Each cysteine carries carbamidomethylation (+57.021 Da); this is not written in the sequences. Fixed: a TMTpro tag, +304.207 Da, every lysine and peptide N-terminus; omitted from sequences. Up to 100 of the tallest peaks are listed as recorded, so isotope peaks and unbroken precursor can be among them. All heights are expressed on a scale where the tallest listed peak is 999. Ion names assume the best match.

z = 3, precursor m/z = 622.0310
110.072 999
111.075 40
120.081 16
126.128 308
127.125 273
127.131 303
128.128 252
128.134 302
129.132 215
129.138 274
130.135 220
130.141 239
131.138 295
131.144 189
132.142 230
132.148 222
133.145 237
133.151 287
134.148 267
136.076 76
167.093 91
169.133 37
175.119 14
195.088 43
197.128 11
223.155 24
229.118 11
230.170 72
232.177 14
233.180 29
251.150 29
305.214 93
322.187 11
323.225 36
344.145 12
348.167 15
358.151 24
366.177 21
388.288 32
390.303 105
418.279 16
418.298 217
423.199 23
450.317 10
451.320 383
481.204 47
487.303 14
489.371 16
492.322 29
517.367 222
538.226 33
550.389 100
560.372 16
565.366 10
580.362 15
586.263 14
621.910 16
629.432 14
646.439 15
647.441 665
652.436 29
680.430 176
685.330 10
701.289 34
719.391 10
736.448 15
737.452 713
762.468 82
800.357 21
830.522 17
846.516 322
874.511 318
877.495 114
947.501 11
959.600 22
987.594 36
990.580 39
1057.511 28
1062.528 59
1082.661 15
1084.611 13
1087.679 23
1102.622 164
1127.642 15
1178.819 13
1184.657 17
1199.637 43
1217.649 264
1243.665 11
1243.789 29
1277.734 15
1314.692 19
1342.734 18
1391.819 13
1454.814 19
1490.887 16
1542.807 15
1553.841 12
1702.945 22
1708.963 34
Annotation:
  451.320 y1 +K
  550.389 y2 +V
  647.441 y3 +P
  762.468 y4 +D
  877.495 y5 +D
  990.580 y6 +L
  1127.642 y7 +H
  1184.657 y8 +G
  418.298 b1 +I
  517.367 b2 +V
  680.430 b3 +Y
  737.452 b4 +G
  874.511 b5 +H
  987.594 b6 +L
  1102.622 b7 +D
  1217.649 b8 +D
  1314.692 b9 +P
  629.432 y3-H2O
  1084.611 b7-H2O
  1199.637 b8-H2O
  390.303 a1
  489.371 a2
  652.436 a3
  846.516 a5
  959.600 a6
  167.093 internal GH-CO
  169.133 internal PV-CO
  195.088 internal GH
  197.128 internal PV
  223.155 internal HL-CO
  229.118 internal LD
  251.150 internal HL
  344.145 internal LDD
  358.151 internal YGH
  366.177 internal HLD
  423.199 internal GHLD
  481.204 internal HLDD
  110.072 immonium H
  136.076 immonium Y
  305.214 cleaved tag
  126.128 reporter ion
  127.125 reporter ion
  127.131 reporter ion
  128.128 reporter ion
  128.134 reporter ion
  129.132 reporter ion
  129.138 reporter ion
  130.135 reporter ion
  130.141 reporter ion
  131.138 reporter ion
  131.144 reporter ion
  132.142 reporter ion
  132.148 reporter ion
  133.145 reporter ion
  133.151 reporter ion
  134.148 reporter ion
  111.075 immonium H isotope
Rank 1: IVYGHLDDPVK, 99%
Formula: C74[13C]14H140N16[15N]4O23; Calculated monoisotopic mass: 1863.0751 Da; Error: -2.1 ppm; Intensity explained: 92%; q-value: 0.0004; Protein match: Aconitate hydratase, mitochondrial (ACO2, A0A9F2KV47); Protein positions: 71-81; Protein's organism: Python bivittatus; Observed mass: 1863.071 Da; Order not shown by the fragments: none

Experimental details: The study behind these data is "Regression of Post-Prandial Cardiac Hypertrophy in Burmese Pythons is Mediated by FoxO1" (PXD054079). The biological material was derived from Python bivittatus. Digestion was done with trypsin. Measurements were performed with Q Exactive HF-X as the instrument. Where isotope peaks gave a fragment's charge, it was converted to its singly charged m/z.